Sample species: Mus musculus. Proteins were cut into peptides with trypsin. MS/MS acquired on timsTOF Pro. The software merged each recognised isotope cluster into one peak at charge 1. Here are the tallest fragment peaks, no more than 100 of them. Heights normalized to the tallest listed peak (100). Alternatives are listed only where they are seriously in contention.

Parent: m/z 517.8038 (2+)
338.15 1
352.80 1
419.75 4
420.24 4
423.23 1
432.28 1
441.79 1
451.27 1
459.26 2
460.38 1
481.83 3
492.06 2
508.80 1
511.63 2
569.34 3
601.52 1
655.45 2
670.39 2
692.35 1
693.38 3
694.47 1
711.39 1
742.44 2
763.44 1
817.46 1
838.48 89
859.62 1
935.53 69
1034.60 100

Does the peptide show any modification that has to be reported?
Yes, the peptide bears hydroxyisobutyrylation on K7.

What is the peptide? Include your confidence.
VPPATHK(+86.04)AK
Probability correct: 85%
Alternatives: VPPATHKAK(+86.04) - 5%

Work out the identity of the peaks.
419.75 (y7^2) | 420.24 (y7^2+i) | 432.28 (y3) | 459.26 (y8-H2O^2) | 508.80 (p-H2O^2) | 569.34 (y4) | 670.39 (y5) | 817.46 (b7) | 838.48 (y7) | 935.53 (y8) | 1034.60 (p)

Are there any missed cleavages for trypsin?
There are none.